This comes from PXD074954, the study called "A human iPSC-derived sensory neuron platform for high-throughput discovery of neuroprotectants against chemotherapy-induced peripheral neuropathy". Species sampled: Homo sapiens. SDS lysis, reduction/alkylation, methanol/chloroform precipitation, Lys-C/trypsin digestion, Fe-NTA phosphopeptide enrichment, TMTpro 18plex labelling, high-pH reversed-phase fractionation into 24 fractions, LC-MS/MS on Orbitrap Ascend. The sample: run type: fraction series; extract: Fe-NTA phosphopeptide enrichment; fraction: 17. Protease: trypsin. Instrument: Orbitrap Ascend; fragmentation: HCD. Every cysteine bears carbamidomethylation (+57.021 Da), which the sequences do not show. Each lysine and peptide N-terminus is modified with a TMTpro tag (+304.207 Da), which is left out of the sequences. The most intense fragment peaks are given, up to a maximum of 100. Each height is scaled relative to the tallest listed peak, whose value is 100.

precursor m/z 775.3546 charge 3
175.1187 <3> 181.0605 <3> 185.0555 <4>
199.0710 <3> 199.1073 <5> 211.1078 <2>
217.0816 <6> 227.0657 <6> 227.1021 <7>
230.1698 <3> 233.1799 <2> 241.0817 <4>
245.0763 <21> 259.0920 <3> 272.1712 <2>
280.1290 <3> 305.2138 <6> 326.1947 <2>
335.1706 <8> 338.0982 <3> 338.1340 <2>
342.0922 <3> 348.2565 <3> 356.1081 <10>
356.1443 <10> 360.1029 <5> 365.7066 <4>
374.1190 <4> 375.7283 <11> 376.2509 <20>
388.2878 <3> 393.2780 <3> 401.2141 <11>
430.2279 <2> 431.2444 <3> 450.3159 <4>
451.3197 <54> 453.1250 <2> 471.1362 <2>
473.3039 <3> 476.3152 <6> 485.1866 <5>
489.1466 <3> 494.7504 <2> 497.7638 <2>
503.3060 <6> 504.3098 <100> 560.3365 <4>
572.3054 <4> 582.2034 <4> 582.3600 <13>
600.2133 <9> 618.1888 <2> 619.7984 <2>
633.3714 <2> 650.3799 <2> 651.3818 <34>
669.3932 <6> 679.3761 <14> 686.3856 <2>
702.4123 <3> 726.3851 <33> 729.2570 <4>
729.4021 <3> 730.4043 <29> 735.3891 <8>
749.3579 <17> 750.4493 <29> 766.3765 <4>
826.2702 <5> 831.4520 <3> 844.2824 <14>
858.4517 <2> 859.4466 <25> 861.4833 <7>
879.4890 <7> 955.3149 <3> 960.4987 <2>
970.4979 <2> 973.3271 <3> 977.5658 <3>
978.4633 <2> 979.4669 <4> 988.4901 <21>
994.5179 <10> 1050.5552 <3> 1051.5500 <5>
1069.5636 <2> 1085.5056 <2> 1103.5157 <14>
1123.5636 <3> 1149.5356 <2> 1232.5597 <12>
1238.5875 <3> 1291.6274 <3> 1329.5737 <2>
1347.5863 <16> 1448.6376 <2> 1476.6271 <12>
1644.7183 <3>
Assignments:
- y1, 451.32
- y2, 582.36
- y3, 749.36
- b1, 376.25
- b2, 504.31
- b4, 730.40
- b5, 859.45
- b6, 988.49
- b7, 1103.52
- b8, 1232.56
- b9, 1347.59
- b10, 1476.63
- y3-H3PO4, 651.38
- y3-H3PO4²⁺, 326.19
- y4-H3PO4, 750.45
- y4-H3PO4²⁺, 375.73
- y5-H3PO4, 879.49
- y6-H3PO4, 994.52
- y6-H3PO4²⁺, 497.76
- y7-H3PO4, 1123.56
- y8-H3PO4, 1238.59
- y8-H3PO4²⁺, 619.80
- b7-H2O, 1085.51
- b9-H2O, 1329.57
- b12-H3PO4, 1644.72
- a1, 348.26
- a2, 476.32
- a4, 702.41
- a5, 831.45
- a6, 960.50
- a10, 1448.64
- int. PE-CO, 199.11
- int. ED-CO, 217.08
- int. ED-H2O, 227.07
- int. PE, 227.10
- int. EE-H2O, 241.08
- int. ED, 245.08
- int. EE, 259.09
- int. PEE-H2O, 338.13
- int. DED-H2O, 342.09
- int. EED-H2O, 356.11
- int. PEE, 356.14
- int. DED, 360.10
- int. EED, 374.12
- int. PEEE, 485.19
- int. EDED, 489.15
- int. PEEED, 600.21
- int. PEEEDE, 729.26
- intact tag, 305.21
Putative peptide: AQPEEEDEDEVS(+79.97)MK - near certain, 99%
PTMs: phosphorylation on S12 | Chemical formula: C81[13C]14H153N18[15N]4O40PS | Theoretical neutral mass: 2323.0424 Da | Intensity explained: 72% | Bond coverage: 12 of 13 | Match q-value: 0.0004 | Organism: Homo sapiens | Observed mass: 2323.042 Da | Order not shown by the fragments: P3-E4